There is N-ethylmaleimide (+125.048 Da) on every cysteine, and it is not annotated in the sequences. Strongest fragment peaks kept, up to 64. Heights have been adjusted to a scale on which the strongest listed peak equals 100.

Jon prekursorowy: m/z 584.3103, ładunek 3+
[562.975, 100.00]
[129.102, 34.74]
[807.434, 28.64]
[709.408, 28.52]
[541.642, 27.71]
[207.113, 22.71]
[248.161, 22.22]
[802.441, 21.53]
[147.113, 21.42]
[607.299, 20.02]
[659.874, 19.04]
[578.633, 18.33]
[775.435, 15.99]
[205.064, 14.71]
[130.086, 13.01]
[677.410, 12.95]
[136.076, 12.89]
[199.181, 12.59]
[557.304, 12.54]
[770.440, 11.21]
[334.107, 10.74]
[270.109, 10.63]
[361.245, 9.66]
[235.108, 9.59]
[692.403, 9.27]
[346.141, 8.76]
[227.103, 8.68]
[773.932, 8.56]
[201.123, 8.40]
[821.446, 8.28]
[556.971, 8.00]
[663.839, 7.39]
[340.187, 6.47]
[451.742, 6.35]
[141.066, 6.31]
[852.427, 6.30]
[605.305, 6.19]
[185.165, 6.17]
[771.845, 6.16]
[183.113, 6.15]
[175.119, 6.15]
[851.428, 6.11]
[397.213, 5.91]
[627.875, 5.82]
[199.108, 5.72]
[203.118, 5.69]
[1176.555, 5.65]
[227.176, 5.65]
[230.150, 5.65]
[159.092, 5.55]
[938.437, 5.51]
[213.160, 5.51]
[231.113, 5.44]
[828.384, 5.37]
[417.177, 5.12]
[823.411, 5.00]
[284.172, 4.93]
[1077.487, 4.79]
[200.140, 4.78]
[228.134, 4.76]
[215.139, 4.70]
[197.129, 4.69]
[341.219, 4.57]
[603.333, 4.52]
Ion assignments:
- 147.113: y1 +K
- 248.161: y2 +T
- 361.245: y3 +I
- 692.403: y6 +AM[+15.9949]I
- 821.446: y7 +E
- 603.333: y10++ +RDI
- 659.874: y11++ +L
- 709.408: y12++ +V
- 773.932: y13++ +E
- 802.441: y14++ +G
- 205.064: b2 +M[+15.9949]G
- 334.107: b3 +E
- 129.102: y1-H2O
- 130.086: y1-NH3
- 230.150: y2-H2O
- 627.875: y11-CH4SO++
- 677.410: y12-CH4SO++
- 770.440: y14-CH4SO++
- 141.066: b2-CH4SO
- 270.109: b3-CH4SO
- 562.975: p-CH4SO+++
- 578.633: p-NH3+++
Peptide call: M[+15.9949]GEVLRDIEAM[+15.9949]IITK
Probability: 99%
Calculated mass: 1749.9005 Da | Intensity explained: 53% | Neutral mass: 1749.909 Da | Order not shown by the fragments: R6-I8, A10-I12

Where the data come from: Sample origin: Drosophila melanogaster. The protease here was trypsin. Instrument: Q Exactive Plus; fragmentation: HCD.